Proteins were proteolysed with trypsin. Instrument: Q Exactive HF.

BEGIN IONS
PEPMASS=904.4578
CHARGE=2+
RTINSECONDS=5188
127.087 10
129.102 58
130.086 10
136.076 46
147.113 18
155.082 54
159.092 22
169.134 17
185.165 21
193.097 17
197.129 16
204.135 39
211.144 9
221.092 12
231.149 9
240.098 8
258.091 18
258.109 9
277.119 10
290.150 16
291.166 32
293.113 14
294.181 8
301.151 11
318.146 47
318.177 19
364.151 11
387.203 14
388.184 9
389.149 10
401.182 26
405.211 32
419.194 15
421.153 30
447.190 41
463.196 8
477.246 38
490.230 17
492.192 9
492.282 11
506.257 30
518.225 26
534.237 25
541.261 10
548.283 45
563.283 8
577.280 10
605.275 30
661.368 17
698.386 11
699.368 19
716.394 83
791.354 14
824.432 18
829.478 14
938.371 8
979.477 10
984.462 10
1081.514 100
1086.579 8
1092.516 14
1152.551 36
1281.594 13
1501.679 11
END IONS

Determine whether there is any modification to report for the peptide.
No, nothing to report.

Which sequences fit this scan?
KFEWMEQLPLTSNGK [0.99]

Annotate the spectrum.
716.394 = y7, 129.102 = y1-H2O, 204.135 = y2, 405.211 = b3, 506.257 = y5, 159.092 = W immonium, 318.177 = y3, 699.368 = y7-NH3, 147.113 = y1, 1092.516 = b8, 387.203 = b3-H2O, 829.478 = y8, 301.151 = y3-NH3, 698.386 = y7-H2O, 130.086 = y1-NH3, 389.149 = internal-MEQ, 388.184 = b3-NH3, 1086.579 = y10, 463.196 = internal-FEW

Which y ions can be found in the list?
y1, y2, y3, y5, y7, y8 and y10.

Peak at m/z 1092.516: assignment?
It is b8 at m/z 1092.516: the first 8 residues (KFEWMEQL), charge 1+.

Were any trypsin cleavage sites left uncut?
Yes, 1; the enzyme did not cut after K1.

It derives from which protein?
D-alanine--D-alanyl carrier protein ligase (dltA, P0C397), residues 459 to 473 (other genes whose proteins hold it: 2).